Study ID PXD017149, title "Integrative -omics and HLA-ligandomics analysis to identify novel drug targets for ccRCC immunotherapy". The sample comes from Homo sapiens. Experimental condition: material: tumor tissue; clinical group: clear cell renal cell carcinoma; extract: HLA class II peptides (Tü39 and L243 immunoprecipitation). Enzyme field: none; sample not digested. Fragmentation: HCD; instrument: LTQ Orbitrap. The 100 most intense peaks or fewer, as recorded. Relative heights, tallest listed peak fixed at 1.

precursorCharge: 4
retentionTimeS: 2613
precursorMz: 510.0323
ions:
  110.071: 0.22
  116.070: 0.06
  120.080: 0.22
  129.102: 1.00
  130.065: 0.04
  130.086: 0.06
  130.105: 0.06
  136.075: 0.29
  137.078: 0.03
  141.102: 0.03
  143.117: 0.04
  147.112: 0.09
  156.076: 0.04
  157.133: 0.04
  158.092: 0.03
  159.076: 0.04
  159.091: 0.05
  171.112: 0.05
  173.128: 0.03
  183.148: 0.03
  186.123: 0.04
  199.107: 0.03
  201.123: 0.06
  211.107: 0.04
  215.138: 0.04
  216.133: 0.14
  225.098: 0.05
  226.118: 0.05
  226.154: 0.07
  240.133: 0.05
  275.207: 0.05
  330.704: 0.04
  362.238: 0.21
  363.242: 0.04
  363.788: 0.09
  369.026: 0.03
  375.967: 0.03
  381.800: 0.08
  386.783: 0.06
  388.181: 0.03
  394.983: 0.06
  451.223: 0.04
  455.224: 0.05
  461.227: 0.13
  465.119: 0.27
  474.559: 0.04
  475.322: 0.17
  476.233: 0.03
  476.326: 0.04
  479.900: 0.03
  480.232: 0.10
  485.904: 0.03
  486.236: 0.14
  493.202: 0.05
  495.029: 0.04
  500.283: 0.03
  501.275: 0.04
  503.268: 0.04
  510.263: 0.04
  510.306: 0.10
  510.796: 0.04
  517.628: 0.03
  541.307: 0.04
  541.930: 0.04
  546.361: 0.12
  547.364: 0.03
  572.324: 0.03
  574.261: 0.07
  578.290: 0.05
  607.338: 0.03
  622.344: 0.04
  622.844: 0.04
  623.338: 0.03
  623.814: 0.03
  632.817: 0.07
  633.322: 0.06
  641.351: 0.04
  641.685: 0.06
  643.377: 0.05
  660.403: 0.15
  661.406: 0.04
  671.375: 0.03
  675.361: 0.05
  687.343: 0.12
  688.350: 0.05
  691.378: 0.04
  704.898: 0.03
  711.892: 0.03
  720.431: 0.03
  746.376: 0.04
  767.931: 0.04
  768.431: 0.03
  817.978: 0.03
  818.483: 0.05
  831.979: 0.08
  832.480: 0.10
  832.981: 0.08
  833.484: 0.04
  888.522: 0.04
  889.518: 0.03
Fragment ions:
y1-H2O+	129.102
y1-NH3+	130.086
y1-H2O+ 13C	130.105
imm Y	136.075
imm Y 13C	137.078
y1+	147.112
imm W	159.091
y2+	275.207
y6++	330.704
y3+	362.238
y3+ 13C	363.242
b4+	388.181
y4+	475.322
y4+ 13C	476.326
y5+	546.361
y5+ 13C	547.364
b5+	574.261
b11-H2O++	623.814
b11++	632.817
b11++ 13C	633.322
y6-NH3+	643.377
y6+	660.403
y6+ 13C	661.406
b6+	687.343
b6+ 13C	688.350
b13++	746.376
Top hit: DGSKWIKQYTGINAISKK [0.99]
Modifications: none
Formula: C92H149N25O27
Precursor mass error: -2.6 ppm
Explained intensity: 42%
Bond coverage: 10 of 17
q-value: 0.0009
From protein: Actin-related protein 3 (ACTR3, P61158)
Residues: 248-265
Residues the ladder does not order: D1-K4, K7-G11